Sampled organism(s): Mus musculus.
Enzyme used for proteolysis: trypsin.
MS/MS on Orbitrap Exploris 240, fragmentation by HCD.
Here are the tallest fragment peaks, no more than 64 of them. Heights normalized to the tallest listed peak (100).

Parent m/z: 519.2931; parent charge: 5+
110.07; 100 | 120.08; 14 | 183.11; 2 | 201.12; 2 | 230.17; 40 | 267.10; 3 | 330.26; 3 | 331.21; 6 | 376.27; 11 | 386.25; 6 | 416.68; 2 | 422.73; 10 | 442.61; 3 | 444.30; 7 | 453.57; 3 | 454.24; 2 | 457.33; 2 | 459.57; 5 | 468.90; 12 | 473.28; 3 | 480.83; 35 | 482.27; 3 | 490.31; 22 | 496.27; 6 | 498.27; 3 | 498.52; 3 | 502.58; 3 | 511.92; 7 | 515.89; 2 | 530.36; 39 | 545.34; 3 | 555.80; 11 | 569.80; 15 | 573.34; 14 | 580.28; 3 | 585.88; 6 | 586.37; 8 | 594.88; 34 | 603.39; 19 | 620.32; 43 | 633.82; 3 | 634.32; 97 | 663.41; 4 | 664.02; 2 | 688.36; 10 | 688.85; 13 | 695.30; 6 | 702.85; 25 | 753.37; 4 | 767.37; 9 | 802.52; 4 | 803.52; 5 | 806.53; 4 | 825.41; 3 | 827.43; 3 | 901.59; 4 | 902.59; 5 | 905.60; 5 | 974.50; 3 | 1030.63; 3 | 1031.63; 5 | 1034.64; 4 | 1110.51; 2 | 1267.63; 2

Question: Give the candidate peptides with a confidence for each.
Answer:
1. (+229.16)-TLEDRFFEHEVK(+229.16)LNK(+229.16) (very strong)

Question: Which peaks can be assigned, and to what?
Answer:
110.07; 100 Imm-H | 120.08; 14 Imm-F | 183.11; 2 unassigned | 201.12; 2 unassigned | 230.17; 40 tag ion | 267.10; 3 internal-EH | 330.26; 3 unassigned | 331.21; 6 b1 | 376.27; 11 y1 | 386.25; 6 unassigned | 416.68; 2 unassigned | 422.73; 10 b5 2+ | 442.61; 3 y7 3+ | 444.30; 7 b2 | 453.57; 3 unassigned | 454.24; 2 unassigned | 457.33; 2 internal-VK(+229.16) | 459.57; 5 unassigned | 468.90; 12 b9 3+ | 473.28; 3 y2-NH3 | 480.83; 35 y4 2+ | 482.27; 3 unassigned | 490.31; 22 y2 | 496.27; 6 b6 2+ | 498.27; 3 unassigned | 498.52; 3 unassigned | 502.58; 3 unassigned | 511.92; 7 b10 3+ | 515.89; 2 parent-NH3 5+ | 530.36; 39 y5 2+ | 545.34; 3 a3 | 555.80; 11 unassigned | 569.80; 15 b7 2+ | 573.34; 14 b3 | 580.28; 3 internal-RFFE | 585.88; 6 y6-H2O 2+ | 586.37; 8 y3-NH3 | 594.88; 34 y6 2+ | 603.39; 19 y3 | 620.32; 43 unassigned | 633.82; 3 unassigned | 634.32; 97 b8 2+ | 663.41; 4 y7 2+ | 664.02; 2 b12 3+ | 688.36; 10 b4 | 688.85; 13 unassigned | 695.30; 6 unassigned | 702.85; 25 b9 2+ | 753.37; 4 unassigned | 767.37; 9 b10 2+ | 802.52; 4 unassigned | 803.52; 5 unassigned | 806.53; 4 unassigned | 825.41; 3 unassigned | 827.43; 3 b5-NH3 | 901.59; 4 unassigned | 902.59; 5 unassigned | 905.60; 5 unassigned | 974.50; 3 b6-NH3 | 1030.63; 3 unassigned | 1031.63; 5 unassigned | 1034.64; 4 unassigned | 1110.51; 2 unassigned | 1267.63; 2 b8